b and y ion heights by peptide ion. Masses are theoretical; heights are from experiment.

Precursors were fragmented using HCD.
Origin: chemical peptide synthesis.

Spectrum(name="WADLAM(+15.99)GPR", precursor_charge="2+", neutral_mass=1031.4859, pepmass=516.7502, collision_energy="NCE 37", mz=[175.119,258.124,272.172,329.193,373.151,476.229,547.266,660.350,775.377,846.414], y=[21,26,12,40,26,33,58,53,100,84], label=["y1","b2","y2","y3","b3","y4","y5","y6","y7","y8"])

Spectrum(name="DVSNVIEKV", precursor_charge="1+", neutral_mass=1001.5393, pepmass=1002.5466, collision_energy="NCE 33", mz=[215.103,246.181,302.135,375.224,416.178,488.308,515.246,587.376,628.330,701.419,757.373,788.451,885.468], y=[40,24,10,11,53,17,100,6,9,3,5,4,2], label=["b2","y2","b3","y3","b4","y4","b5","y5","b6","y6","b7","y7","b8"])

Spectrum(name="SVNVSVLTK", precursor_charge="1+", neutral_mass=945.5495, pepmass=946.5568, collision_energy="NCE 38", mz=[147.113,187.108,248.160,301.151,361.245,400.219,460.313,487.251,547.345,646.413,760.456], y=[12,52,27,100,21,20,9,14,11,4,2], label=["y1","b2","y2","b3","y3","b4","y4","b5","y5","y6","y7"])